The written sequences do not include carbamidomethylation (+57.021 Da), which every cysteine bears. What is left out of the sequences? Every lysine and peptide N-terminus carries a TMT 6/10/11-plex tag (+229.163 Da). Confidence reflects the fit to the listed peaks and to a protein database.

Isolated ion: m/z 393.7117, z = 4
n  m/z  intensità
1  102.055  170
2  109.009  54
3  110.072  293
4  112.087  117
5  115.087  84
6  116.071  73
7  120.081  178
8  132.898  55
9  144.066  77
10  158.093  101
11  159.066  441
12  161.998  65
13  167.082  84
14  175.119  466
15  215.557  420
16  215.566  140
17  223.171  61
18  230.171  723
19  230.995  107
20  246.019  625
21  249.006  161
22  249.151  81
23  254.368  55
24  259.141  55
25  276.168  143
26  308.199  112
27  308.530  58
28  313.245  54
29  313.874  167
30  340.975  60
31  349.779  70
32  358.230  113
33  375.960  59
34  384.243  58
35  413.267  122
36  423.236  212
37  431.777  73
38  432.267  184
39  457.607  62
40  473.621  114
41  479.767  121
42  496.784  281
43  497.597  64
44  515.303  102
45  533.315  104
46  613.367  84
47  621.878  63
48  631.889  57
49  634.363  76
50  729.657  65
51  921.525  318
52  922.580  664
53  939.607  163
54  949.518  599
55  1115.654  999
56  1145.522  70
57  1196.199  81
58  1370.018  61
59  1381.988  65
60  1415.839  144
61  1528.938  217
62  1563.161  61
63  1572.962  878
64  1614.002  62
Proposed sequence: QHRPSNAEFTR, probability 99%
Modifications: only the fixed ones; Formula: C64[13C]4H107N22[15N]O20; Precursor mass error: +0.6 ppm; Matched intensity: 30%; Bond coverage: 5 of 10; Species: Homo sapiens; Neutral mass: 1570.818 Da; Residues the ladder does not order: H2-N6, A7-E8
Ion assignments: cleaved tag at 230.17 | b6 at 949.52 | y1 at 175.12 | a6 at 921.53 | immonium H at 110.07 | y3 at 423.24 | immonium F at 120.08 | immonium E at 102.06 | y2 at 276.17 | immonium R-NH3 at 112.09 | b1 at 358.23 | y1-NH3 at 158.09 | b3-NH3 at 634.36 | y2-NH3 at 259.14

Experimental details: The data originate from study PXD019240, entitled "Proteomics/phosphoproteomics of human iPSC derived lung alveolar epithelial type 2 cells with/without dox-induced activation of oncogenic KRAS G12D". The sample originates from Homo sapiens. Recorded for this sample: strain: iPSC line with NKX2-1 GFP and SFTPC tdTomato reporters; material: iPSC-derived alveolar epithelial type 2 cells; genotype: doxycycline-inducible KRAS G12D in AAVS1; extract: whole proteome; tmt mix: doxycycline vs vehicle. Digest: trypsin. Instrument of acquisition: Q Exactive HF-X. Fragment peaks have been charge-reduced to 1+ wherever their charge could be determined.